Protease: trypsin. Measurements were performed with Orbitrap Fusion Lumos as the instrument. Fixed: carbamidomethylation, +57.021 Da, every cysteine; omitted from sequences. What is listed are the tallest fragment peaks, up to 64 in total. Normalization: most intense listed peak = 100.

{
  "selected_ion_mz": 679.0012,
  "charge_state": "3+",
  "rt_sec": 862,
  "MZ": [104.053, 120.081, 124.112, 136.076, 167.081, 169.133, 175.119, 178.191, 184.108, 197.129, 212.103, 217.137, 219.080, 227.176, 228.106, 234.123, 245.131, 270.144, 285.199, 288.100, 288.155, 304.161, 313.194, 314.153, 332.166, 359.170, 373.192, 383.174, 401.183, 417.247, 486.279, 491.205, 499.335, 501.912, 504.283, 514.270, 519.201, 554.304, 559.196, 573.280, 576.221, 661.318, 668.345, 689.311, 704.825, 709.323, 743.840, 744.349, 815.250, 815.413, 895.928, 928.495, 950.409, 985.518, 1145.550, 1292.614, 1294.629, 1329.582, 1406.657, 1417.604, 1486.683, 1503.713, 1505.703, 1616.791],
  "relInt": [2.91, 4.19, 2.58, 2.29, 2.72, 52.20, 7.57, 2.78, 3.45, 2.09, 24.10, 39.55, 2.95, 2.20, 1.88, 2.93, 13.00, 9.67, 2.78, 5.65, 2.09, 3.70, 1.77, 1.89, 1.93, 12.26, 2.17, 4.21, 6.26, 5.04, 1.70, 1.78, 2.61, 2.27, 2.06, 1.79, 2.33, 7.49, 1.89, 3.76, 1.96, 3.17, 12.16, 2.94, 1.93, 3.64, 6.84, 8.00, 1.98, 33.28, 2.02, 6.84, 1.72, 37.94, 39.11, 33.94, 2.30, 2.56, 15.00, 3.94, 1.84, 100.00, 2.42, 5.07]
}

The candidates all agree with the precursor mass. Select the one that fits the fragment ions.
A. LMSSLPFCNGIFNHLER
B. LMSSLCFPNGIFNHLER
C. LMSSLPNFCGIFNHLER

Option C.

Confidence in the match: 99%
What each peak is: 104.05 M immonium | 120.08 F immonium | 175.12 y1 | 184.11 internal PN-CO | 212.10 internal PN | 217.14 a2 | 219.08 internal MS | 245.13 b2 | 270.14 internal SSL-H2O | 288.16 internal SSL | 304.16 y2 | 314.15 b3-H2O | 332.17 b3 | 359.17 internal PNF | 401.18 b4-H2O | 417.25 y3 | 514.27 b5-H2O | 519.20 internal PNFC | 554.30 y4 | 573.28 y9^2 | 576.22 internal PNFCG | 668.35 y5 | 689.31 internal PNFCGI | 743.84 y12-NH3^2 | 815.41 y6 | 895.93 y15^2 | 928.50 y7 | 985.52 y8 | 1145.55 y9 | 1292.61 y10 | 1406.66 y11 | 1486.68 y12-NH3 | 1503.71 y12 | 1616.79 y13